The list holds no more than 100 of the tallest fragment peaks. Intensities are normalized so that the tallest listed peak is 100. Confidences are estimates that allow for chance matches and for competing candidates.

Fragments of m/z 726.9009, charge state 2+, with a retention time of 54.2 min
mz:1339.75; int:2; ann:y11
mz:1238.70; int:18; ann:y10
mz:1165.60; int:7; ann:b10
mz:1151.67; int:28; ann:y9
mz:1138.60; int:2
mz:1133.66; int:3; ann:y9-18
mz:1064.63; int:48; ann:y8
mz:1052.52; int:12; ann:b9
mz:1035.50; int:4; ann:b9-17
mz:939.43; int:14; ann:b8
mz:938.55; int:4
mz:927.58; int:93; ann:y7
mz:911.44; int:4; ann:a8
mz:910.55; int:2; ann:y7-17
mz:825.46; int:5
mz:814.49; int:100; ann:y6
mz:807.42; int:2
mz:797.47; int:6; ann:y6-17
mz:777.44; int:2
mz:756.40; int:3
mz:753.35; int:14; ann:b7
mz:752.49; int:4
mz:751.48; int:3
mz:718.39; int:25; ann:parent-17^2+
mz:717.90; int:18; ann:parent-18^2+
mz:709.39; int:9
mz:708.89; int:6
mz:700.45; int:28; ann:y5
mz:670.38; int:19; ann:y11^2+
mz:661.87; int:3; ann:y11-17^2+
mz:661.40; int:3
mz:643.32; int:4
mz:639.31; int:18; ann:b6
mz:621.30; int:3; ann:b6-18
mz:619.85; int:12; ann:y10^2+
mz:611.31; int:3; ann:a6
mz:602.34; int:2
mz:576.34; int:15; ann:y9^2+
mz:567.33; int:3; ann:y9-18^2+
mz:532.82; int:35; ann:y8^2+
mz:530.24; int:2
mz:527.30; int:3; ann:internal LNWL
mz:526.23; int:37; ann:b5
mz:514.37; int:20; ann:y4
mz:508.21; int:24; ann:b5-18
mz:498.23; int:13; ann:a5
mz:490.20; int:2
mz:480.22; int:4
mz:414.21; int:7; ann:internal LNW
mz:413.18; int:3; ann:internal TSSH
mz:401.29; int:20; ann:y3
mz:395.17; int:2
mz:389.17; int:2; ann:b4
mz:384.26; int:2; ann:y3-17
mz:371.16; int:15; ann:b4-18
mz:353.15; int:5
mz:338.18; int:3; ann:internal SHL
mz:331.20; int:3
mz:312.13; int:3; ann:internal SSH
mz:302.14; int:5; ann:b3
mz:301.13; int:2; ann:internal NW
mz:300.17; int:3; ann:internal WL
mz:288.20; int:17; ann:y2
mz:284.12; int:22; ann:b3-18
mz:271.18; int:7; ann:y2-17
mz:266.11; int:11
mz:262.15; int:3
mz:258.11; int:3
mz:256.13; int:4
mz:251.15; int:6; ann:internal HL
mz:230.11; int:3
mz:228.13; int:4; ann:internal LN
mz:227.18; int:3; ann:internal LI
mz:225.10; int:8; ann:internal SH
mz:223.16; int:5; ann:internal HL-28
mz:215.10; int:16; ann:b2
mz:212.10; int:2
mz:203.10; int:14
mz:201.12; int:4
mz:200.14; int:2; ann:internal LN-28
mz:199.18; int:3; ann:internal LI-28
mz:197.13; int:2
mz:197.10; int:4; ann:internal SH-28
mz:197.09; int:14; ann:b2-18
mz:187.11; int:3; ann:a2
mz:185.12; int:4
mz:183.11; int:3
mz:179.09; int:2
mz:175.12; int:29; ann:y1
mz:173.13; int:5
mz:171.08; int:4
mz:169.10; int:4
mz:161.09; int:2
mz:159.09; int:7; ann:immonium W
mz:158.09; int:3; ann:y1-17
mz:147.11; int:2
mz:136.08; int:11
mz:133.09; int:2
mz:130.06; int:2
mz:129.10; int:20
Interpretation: [+42.0106]-ATSSHLNWLIIR 0.99
Calculated monoisotopic mass: 1451.7885 Da
Mass error: -0.9 ppm
Share of listed intensity explained: 83%
Cleavages seen: 11 of 11
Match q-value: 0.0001

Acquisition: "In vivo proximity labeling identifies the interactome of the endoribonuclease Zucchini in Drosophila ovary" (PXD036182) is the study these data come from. Sample source (organism): Drosophila melanogaster. Sample conditions: material: ovary; genotype: transgenic Zucchini-TurboID; treatment: bait: Zucchini-TurboID; extract: streptavidin-enriched biotinylated peptides. Digestion: trypsin. The mass spectrometer used was Orbitrap Eclipse, with HCD as the fragmentation method.